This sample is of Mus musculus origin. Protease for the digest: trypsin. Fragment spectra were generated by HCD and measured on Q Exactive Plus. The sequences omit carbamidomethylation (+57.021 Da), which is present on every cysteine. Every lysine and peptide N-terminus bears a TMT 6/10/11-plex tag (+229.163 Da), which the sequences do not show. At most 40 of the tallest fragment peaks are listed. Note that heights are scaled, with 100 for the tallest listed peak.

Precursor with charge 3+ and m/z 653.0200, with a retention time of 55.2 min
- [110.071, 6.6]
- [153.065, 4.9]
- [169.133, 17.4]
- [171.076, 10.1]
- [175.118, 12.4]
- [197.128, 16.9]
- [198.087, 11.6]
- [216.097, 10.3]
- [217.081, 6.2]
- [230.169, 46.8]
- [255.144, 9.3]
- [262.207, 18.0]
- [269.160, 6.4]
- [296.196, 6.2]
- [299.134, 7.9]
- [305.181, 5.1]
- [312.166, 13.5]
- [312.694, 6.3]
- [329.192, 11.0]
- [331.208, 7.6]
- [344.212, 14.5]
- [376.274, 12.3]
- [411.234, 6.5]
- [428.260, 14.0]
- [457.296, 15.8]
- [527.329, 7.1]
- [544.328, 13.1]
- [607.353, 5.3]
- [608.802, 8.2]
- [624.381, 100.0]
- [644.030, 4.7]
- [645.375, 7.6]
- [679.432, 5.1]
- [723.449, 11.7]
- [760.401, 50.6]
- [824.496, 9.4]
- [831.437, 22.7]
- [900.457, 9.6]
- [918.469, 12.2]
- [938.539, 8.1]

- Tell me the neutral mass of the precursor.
  Computed: 1956.038 Da. Method: (m/z − 1.00728) × 3.

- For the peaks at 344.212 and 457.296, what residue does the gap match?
  The residue matching the gap of 113.084 is leucine or isoleucine (L/I), residue mass 113.084.

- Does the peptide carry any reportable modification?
  No reportable modification.

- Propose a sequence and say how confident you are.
  NLSTDASTNTVPVVGPR, probability 0.99

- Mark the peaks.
  175.118 → y1
329.192 → y3
428.260 → y4
527.329 → y5
624.381 → y6
312.694 → y6 2+
723.449 → y7
824.496 → y8
938.539 → y9
344.212 → b1
457.296 → b2
544.328 → b3
645.375 → b4
760.401 → b5
831.437 → b6
918.469 → b7
255.144 → y2-NH3
312.166 → y3-NH3
411.234 → y4-NH3
607.353 → y6-NH3
900.457 → b7-H2O
169.133 → int. VP-CO
197.128 → int. VP
198.087 → int. TN-H2O
216.097 → int. TN
217.081 → int. TD
296.196 → int. VPV
230.169 → intact tag

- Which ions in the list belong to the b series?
  b1, b2, b3, b4, b5, b6 and b7.

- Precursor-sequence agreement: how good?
  Referenced to the computed m/z of 653.0232, the error is -5.0 ppm.